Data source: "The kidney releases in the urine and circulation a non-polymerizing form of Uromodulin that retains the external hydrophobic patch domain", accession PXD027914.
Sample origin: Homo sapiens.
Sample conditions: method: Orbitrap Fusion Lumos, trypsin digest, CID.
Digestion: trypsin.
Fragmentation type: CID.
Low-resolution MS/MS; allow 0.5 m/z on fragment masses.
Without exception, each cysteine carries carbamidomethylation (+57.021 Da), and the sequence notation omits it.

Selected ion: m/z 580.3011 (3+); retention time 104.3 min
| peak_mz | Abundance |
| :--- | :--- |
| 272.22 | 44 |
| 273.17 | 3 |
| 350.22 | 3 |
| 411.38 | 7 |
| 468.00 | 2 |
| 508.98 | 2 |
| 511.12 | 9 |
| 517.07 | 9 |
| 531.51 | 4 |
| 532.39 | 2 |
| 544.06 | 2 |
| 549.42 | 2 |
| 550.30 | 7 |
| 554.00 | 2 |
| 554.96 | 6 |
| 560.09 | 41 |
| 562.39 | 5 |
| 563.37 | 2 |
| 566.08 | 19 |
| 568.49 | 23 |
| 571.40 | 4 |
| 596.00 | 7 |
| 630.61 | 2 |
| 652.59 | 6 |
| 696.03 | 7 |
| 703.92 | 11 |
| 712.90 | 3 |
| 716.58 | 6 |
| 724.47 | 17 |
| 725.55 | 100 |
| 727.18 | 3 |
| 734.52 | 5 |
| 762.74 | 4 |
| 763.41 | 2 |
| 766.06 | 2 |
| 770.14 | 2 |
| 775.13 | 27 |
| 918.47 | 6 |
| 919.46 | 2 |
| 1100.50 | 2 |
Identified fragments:
272.22	y2
411.38	y7^2
511.12	y14-H2O^3
517.07	y14^3
549.42	b5
560.09	b10^2
596.00	y10^2
652.59	y11^2
696.03	y12^2
724.47	y13^2
725.55	b13-H2O^2
734.52	b13^2
766.06	y14-H2O^2
775.13	y14^2
918.47	b8
919.46	b8 isotope
1100.50	b10-H2O
Plausible peptides:
#1 [+43.0058]-FTGSLQQLTVHPDPR - 0.85
#2 another sequence or form - 0.15
Theoretical neutral mass: 1737.8798 Da
Intensity explained: 71%
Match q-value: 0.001
Source protein: Collagen alpha-1(XV) chain (COL15A1, P39059)
Residues: 215-229
Organism: Homo sapiens
Observed mass: 1737.881 Da